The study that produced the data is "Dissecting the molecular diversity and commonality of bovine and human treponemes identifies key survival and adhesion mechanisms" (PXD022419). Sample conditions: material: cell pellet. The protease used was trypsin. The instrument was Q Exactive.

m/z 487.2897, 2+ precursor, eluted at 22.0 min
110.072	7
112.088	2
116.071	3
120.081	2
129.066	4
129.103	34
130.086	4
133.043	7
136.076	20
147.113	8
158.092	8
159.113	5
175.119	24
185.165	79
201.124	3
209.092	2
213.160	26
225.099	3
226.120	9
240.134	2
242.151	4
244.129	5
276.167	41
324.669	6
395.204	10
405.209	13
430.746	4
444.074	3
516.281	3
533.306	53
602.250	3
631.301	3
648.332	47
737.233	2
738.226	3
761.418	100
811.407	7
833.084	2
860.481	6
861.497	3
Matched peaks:
| m/z | ion |
|---|---|
| 112.09 | R-NH3 immonium |
| 158.09 | y1-NH3 |
| 175.12 | y1 |
| 185.17 | a2 |
| 213.16 | b2 |
| 244.13 | int. DK |
| 276.17 | y2 |
| 324.67 | y5++ |
| 405.21 | y3 |
| 430.75 | y7++ |
| 516.28 | y4-NH3 |
| 533.31 | y4 |
| 631.30 | y5-NH3 |
| 648.33 | y5 |
| 761.42 | y6 |
| 860.48 | y7 |
Call: LVLDKETR
Confidence: firm
Elemental formula: C42H76N12O14; Calculated mass: 972.5604 Da; Precursor error: +4.6 ppm; Matched intensity: 74%; Cleavages seen: 7 of 7; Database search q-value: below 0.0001; Source protein: Uncharacterized protein (HMPREF9195_00378, A0AA87NVM0); Residues: 136-143; Stretches of unproven order: none